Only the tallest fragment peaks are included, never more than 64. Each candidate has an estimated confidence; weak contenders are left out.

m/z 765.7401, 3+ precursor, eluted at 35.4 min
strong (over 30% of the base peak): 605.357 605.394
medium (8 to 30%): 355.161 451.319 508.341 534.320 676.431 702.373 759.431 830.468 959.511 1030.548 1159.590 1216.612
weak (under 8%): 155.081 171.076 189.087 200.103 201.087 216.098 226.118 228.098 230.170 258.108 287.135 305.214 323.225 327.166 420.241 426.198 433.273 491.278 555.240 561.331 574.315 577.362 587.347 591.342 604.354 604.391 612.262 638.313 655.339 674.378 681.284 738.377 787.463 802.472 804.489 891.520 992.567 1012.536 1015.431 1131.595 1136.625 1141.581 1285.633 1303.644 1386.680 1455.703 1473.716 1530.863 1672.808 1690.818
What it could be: {"(+304.21)-QTAPGAEAEGSTSQAPGK(+304.21)": 0.99}
Monoisotopic mass: 2294.1999 Da; Precursor mass error: -0.6 ppm; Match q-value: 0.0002; Neutral mass: 2294.198 Da; Order not fixed by the main ion series: P4-G5
Ion assignments:
ion	m/z
internal PG	155.081
internal ST-H2O	171.076
internal ST	189.087
internal QA	200.103
internal AE	201.087
internal SQ	216.098
internal APG	226.118
internal GAE	258.108
internal SQA	287.135
cleaved tag	305.214
internal TAPG	327.166
internal PGAE	355.161
internal PGAEA	426.198
b1	433.273
y1	451.319
y2	508.341
b2	534.320
internal PGAEAE	555.240
a3	577.362
b3-H2O	587.347
b3	605.357
y3	605.394
y4	676.431
b5	759.431
y5-NH3	787.463
a6	802.472
y5	804.489
b6	830.468
y6	891.520
b7	959.511
y7	992.567
b8-H2O	1012.536
b8	1030.548
a9	1131.595
y9	1136.625
b9-H2O	1141.581
b9	1159.590
b10	1216.612
b11-H2O	1285.633
b11	1303.644
b12-H2O	1386.680
b13-H2O	1473.716
b15-H2O	1672.808
b15	1690.818

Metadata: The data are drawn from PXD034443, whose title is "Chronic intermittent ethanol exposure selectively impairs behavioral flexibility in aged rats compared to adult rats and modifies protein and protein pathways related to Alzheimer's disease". Biological source: Rattus norvegicus. Digestion: trypsin. The experiment used Q Exactive HF as its mass spectrometer.